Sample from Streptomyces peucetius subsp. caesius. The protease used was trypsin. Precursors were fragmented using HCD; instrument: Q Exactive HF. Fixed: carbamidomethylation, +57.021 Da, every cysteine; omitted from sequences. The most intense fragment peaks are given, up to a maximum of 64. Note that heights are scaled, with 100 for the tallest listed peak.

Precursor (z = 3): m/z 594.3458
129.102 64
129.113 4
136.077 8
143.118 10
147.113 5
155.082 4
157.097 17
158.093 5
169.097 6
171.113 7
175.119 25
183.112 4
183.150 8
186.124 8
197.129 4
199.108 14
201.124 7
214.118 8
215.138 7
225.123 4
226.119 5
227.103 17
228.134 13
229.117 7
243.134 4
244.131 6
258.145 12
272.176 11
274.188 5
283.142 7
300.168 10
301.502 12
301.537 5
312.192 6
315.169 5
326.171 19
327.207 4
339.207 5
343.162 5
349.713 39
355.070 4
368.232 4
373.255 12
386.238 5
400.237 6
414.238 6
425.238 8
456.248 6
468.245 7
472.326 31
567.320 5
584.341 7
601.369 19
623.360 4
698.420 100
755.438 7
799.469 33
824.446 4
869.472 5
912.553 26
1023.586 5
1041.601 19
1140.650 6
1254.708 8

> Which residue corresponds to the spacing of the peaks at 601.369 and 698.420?
Gap 97.051: proline (P), residue mass 97.053.

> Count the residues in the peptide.
The peptide is 17 residues long.

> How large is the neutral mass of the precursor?
A neutral mass of 1780.016 Da follows from (m/z − 1.00728) × 3.

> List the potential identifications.
GVSGILNVEITPEVVVR
Chance of being right: 99%

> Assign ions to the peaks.
698.42 y(6), 129.10 a(2), 349.71 y(6)++, 799.47 y(7), 472.33 y(4), 912.55 y(8), 175.12 y(1), 1041.60 y(9), 601.37 y(5), 326.17 int. PEV, 227.10 int. PE, 157.10 b(2), 199.11 int. TP, 228.13 int. LN, 373.26 y(3), 258.15 int. SGI, 143.12 int. GI-CO, 1254.71 y(11), 214.12 int. NV, 186.12 int. NV-CO, 425.24 int. PEVV, 229.12 int. VE, 215.14 int. IT, 201.12 int. VE-CO, 171.11 int. GI, 584.34 y(5)-NH3, 283.14 b(4)-H2O, 456.25 int. LNVE, 400.24 y(7)++, 244.13 b(3), 414.24 b(5), 1140.65 y(10), 312.19 int. ITP, 1023.59 y(9)-H2O, 869.47 b(9), 386.24 a(5), 226.12 b(3)-H2O, 274.19 y(2), 158.09 y(1)-NH3, 343.16 int. NVE, 623.36 b(7)-H2O, 129.11 immonium R, 197.13 int. IT-H2O, 243.13 int. EI, 225.12 int. EI-H2O

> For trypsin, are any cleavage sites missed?
Missed cleavages: none.

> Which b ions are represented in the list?
b2, b3, b5 and b9.

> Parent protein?
Mannose-1-phosphate guanyltransferase (OGH68_05600, A0ABY6IHB4), residues 127 to 143.

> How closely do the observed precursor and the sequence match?
Error in ppm: +3.4 (calculated m/z 594.3438).